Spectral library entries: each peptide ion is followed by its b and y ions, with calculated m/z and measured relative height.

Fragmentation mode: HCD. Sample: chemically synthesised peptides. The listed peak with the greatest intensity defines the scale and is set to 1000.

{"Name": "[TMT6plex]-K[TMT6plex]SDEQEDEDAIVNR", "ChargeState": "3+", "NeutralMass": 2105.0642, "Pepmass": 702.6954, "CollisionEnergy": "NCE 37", "mz": [175.119, 289.162, 294.218, 337.734, 388.230, 395.247, 459.768, 501.314, 523.798, 572.352, 587.428, 588.319, 645.833, 687.378, 710.354, 767.867, 789.487, 803.386, 816.421, 859.928, 909.462, 918.530, 931.448, 966.484, 1046.588, 1060.491, 1188.549, 1317.592, 1432.619, 1519.651, 1605.764], "intensity": [303, 79, 66, 39, 105, 960, 263, 66, 224, 658, 26, 224, 540, 158, 132, 1000, 39, 605, 263, 145, 26, 26, 158, 132, 13, 92, 66, 132, 13, 39, 13], "ann": ["y(1)", "y(2)", "b(1)^2", "b(2)^2", "y(3)", "b(3)^2", "b(4)^2", "y(4)", "b(5)^2", "y(5)", "b(1)", "b(6)^2", "b(7)^2", "y(6)", "b(8)^2", "b(9)^2", "b(3)", "b(10)^2", "y(7)", "b(11)^2", "b(12)^2", "b(4)", "y(8)", "b(13)^2", "b(5)", "y(9)", "y(10)", "y(11)", "y(12)", "y(13)", "b(10)"]}

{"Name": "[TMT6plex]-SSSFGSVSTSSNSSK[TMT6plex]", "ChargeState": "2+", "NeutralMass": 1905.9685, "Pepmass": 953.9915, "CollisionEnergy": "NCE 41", "mz": [317.202, 376.276, 404.234, 463.308, 491.266, 550.340, 638.335, 664.383, 695.356, 751.415, 752.378, 782.388, 838.447, 881.457, 939.494, 968.489, 1026.526, 1069.536, 1125.595, 1156.568, 1212.627, 1243.600, 1269.648, 1357.643, 1416.717, 1503.749], "intensity": [590, 560, 530, 290, 730, 410, 430, 240, 570, 280, 90, 1000, 330, 350, 220, 300, 450, 100, 90, 70, 70, 20, 140, 60, 70, 50], "ann": ["b(1)", "y(1)", "b(2)", "y(2)", "b(3)", "y(3)", "b(4)", "y(4)", "b(5)", "y(5)", "y(13)^2", "b(6)", "y(6)", "b(7)", "y(7)", "b(8)", "y(8)", "b(9)", "y(9)", "b(10)", "y(10)", "b(11)", "y(11)", "b(12)", "y(12)", "y(13)"]}

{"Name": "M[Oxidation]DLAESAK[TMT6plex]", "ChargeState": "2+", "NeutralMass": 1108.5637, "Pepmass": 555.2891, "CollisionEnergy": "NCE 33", "mz": [263.070, 376.154, 376.276, 447.191, 447.313, 534.345, 576.233, 663.265, 663.387, 734.425, 847.509, 962.536], "intensity": [860, 930, 360, 210, 340, 920, 50, 60, 920, 1000, 150, 30], "ann": ["b(2)", "b(3)", "y(1)", "b(4)", "y(2)", "y(3)", "b(5)", "b(6)", "y(4)", "y(5)", "y(6)", "y(7)"]}

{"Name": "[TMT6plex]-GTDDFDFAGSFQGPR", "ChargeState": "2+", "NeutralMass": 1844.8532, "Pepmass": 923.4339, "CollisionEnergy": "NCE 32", "mz": [175.119, 272.172, 287.192, 329.193, 388.239, 457.252, 503.266, 604.320, 618.293, 691.352, 748.374, 765.362, 819.411, 880.389, 966.479, 1027.457, 1081.506, 1098.494, 1155.516, 1228.575, 1242.548, 1343.601, 1389.616, 1458.628, 1517.675, 1559.676, 1574.696], "intensity": [60, 60, 120, 90, 90, 40, 650, 30, 790, 50, 110, 80, 120, 870, 1000, 150, 130, 160, 90, 550, 120, 460, 80, 70, 130, 60, 50], "ann": ["y(1)", "y(2)", "b(1)", "y(3)", "b(2)", "y(4)", "b(3)", "y(5)", "b(4)", "y(6)", "y(7)", "b(5)", "y(8)", "b(6)", "y(9)", "b(7)", "y(10)", "b(8)", "b(9)", "y(11)", "b(10)", "y(12)", "b(11)", "y(13)", "b(12)", "y(14)", "b(13)"]}

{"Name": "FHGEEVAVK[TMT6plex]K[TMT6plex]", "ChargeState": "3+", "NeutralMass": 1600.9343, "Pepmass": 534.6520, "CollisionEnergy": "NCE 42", "mz": [285.135, 342.156, 367.270, 376.276, 416.805, 452.323, 501.857, 566.379, 630.900, 659.411, 733.534, 832.602, 903.639], "intensity": [880, 110, 70, 300, 110, 340, 250, 250, 180, 1000, 100, 50, 130], "ann": ["b(2)", "b(3)", "y(2)^2", "y(1)", "y(3)^2", "y(4)^2", "y(5)^2", "y(6)^2", "y(7)^2", "y(8)^2", "y(2)", "y(3)", "y(4)"]}

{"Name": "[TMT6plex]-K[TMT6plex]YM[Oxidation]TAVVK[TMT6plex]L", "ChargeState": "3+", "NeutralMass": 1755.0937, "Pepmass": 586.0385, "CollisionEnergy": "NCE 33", "mz": [294.218, 294.718, 375.749, 449.267, 489.360, 499.791, 503.812, 535.309, 584.844, 585.344, 587.428, 588.428, 634.378, 687.497, 758.534, 859.581, 1006.617, 1169.680, 1267.748], "intensity": [300, 62, 400, 525, 600, 425, 225, 888, 962, 788, 162, 1000, 350, 600, 525, 288, 62, 75, 50], "ann": ["b(1)^2", "y(3)^2", "b(2)^2", "b(3)^2", "y(2)", "b(4)^2", "y(7)^2", "b(5)^2", "b(6)^2", "y(8)^2", "b(1)", "y(3)", "b(7)^2", "y(4)", "y(5)", "y(6)", "y(7)", "y(8)", "b(7)"]}